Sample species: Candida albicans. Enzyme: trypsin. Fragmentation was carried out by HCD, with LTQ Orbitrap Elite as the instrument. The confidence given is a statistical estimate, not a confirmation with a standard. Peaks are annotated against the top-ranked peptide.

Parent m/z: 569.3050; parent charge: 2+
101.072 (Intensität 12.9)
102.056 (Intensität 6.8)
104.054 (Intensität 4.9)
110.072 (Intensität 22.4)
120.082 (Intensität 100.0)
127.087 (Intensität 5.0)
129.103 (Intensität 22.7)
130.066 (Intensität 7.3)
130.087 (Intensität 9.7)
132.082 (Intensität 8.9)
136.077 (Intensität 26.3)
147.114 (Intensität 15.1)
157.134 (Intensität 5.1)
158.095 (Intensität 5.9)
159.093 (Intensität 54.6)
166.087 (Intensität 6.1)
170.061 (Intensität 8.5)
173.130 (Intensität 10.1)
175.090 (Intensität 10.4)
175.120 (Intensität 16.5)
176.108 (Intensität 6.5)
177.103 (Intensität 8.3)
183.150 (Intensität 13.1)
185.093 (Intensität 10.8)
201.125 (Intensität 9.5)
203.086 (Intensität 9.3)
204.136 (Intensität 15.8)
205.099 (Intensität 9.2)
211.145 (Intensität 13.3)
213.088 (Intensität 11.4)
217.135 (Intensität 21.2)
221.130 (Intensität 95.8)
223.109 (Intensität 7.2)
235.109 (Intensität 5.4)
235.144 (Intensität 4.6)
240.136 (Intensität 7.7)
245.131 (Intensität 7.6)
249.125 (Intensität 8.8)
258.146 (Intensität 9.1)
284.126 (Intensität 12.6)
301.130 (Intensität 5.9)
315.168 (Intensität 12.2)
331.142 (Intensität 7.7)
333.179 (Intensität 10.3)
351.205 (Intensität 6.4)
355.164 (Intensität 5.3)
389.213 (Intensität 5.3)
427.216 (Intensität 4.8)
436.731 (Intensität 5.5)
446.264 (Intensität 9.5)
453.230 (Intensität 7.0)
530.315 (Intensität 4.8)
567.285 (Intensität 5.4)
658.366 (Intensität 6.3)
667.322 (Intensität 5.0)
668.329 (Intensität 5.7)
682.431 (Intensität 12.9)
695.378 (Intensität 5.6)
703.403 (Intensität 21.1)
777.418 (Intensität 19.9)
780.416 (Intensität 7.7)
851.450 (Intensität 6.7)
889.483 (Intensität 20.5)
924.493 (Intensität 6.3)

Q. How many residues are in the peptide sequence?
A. The peptide has 10 residues.

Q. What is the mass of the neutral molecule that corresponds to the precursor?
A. From (m/z − 1.00728) × 2 we get 1136.595 Da.

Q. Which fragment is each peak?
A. 147.114: y1+ +K | 204.136: y2+ +G | 333.179: y3+ +E | 446.264: y4+ +I | 703.403: y7+ +GSL | 889.483: y8+ +W | 249.125: b2+ +TF | 129.103: y1-H2O+ | 130.087: y1-NH3+ | 315.168: y3-H2O+ | 436.731: y8-NH3++ | 221.130: a2+ | 173.130: int(SL-CO) | 201.125: int(SL) | 240.136: int(GSL-H2O) | 258.146: int(GSL) | 331.142: int(WGS) | 102.056: immonium E | 120.082: immonium F | 159.093: immonium W

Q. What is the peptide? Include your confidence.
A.
#1 TFWGSLIEGK, near certain, 99%
Likely interfering peptide: LPFPLTDGFK, charge 2, m/z 567.82; its peaks: 211.145: b2+ | 351.205: y3+ | 567.285: y5+ | 777.418: y7+ | 924.493: y8+